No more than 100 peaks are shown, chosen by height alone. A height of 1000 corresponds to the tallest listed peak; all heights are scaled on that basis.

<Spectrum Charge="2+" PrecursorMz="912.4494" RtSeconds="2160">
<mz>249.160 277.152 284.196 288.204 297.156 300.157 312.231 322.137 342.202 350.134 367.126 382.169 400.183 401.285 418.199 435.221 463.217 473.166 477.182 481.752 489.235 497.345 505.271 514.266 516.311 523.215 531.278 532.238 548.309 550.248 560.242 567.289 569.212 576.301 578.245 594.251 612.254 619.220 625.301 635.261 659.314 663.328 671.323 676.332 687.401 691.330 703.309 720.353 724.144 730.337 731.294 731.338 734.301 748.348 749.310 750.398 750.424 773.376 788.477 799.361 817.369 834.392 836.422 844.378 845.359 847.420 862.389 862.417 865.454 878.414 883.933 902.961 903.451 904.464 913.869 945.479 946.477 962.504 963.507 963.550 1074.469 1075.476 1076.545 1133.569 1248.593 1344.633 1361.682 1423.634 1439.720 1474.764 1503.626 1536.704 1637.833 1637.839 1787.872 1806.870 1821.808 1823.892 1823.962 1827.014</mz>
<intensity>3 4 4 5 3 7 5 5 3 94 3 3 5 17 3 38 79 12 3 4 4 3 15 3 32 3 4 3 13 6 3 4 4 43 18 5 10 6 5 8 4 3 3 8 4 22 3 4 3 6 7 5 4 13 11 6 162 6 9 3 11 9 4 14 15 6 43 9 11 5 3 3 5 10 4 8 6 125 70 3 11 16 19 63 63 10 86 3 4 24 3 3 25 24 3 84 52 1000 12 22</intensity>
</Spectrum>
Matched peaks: y2 (288.204), y3 (401.285), y4 (516.311), y6 (750.424), y7 (865.454), y8 (962.504), y8^2 (481.752), y9 (1076.545), y10 (1133.569), y10^2 (567.289), y11 (1248.593), y12 (1361.682), y13 (1474.764), y14 (1637.833), y15^2 (883.933), b3 (350.134), b4 (463.217), b5 (576.301), b6 (691.330), b7 (748.348), b8 (862.389), b10 (1074.469), b14 (1536.704), y8-NH3 (945.479), b7-H2O (730.337), b8-H2O (844.378), b8-NH3 (845.359), b13-H2O^2 (703.309), a3 (322.137), a4 (435.221), a5 (548.309), a7 (720.353), a8 (834.392), precursor-H2O^2 (903.451), precursor (1823.892), internal-YI-CO (249.160), internal-YI (277.152), internal-IID (342.202), internal-IDGN (400.183), b7-H2O isotope (731.338), y8-NH3 isotope (946.477), y8 isotope (963.507)
Hits: {"GEYIIDGNPDPHDILR": 0.99}
Molecular formula: C80H122N22O27 | Calculated mass: 1822.8850 Da | Precursor error: -0.4 ppm | Explained intensity: 81% | Bonds covered: 13 of 15 | Protein: DNA-directed RNA polymerase subunit beta' (rpoC, Q9AAU1) | Location: 1203-1218 | Residues whose order the peaks leave open: P11-H12, L15-R16

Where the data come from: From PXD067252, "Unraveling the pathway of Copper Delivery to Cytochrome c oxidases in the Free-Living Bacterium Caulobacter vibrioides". Taxon: Caulobacter vibrioides NA1000. Experimental condition: strain: NA1000; material: whole cells. The protease here was trypsin. Data were collected on timsTOF Pro.